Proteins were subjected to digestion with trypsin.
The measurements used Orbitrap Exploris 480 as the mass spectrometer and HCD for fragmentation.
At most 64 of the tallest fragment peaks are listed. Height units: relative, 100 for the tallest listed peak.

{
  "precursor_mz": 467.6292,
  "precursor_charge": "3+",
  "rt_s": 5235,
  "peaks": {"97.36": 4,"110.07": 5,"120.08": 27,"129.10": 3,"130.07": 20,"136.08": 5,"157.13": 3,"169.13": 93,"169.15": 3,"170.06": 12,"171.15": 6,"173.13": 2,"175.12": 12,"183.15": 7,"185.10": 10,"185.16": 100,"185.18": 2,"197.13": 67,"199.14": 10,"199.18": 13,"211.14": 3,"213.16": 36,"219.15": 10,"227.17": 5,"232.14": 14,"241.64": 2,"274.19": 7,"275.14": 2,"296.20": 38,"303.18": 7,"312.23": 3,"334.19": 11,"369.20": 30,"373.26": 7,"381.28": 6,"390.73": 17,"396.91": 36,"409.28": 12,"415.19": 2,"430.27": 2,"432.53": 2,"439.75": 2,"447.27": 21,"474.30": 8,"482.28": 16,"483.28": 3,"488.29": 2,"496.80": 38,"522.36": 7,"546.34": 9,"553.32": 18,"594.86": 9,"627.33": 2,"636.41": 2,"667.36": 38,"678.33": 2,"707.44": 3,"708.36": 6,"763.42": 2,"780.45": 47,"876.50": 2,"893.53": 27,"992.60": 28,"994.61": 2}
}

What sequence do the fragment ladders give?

Since the precursor at m/z 467.6292 has charge 3+, its neutral mass is 1399.866 Da.

y ions read from the C-terminal end; the starting point is water plus a proton (19.018):
y1 175.12: +156.10 = R
y2 232.14: +57.02 = G
y3 369.20: +137.06 = H
y4 482.28: +113.08 = L/I
y5 553.32: +71.04 = A
y6 667.36: +114.04 = N
y7 780.45: +113.09 = L/I
y8 893.53: +113.08 = L/I
y9 992.60: +99.07 = V
Going from the last y ion to the whole peptide (MH+): 408.27 = a gap, left open

b series, read from the N-terminus, beginning at a proton (1.007):
b2 213.16: +212.15 = a mass that would fit L/I + V
b4 409.28: +196.12 = a mass that would fit P + V

Combined: {212.15}{196.12}VLLNALHGR. These steps give only the mass of each gap. Any L could be I.

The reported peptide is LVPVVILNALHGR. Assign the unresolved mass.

212.15 Da is LV, whose residues add up to 212.152.
196.12 Da is PV, whose residues add up to 196.121.
The whole peptide comes to 1399.866 Da, against 1399.866 measured.

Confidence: near certain
Assignments:
110.07: imm(H)
169.13: internal VP-CO
171.15: internal VV-CO
175.12: y1
185.10: y3^2
185.16: a2
197.13: internal VP
199.14: internal VV
199.18: internal IL-CO
213.16: b2
227.17: internal IL
232.14: y2
241.64: y4^2
296.20: internal VPV
312.23: internal VVI
334.19: y6^2
369.20: y3
381.28: a4
390.73: y7^2
396.91: y11^3
409.28: b4
447.27: y8^2
482.28: y4
488.29: y9-NH3^2
496.80: y9^2
522.36: internal PVVIL
546.34: y10^2
553.32: y5
594.86: y11^2
636.41: internal PVVILN
667.36: y6
763.42: y7-NH3
780.45: y7
876.50: y8-NH3
893.53: y8
992.60: y9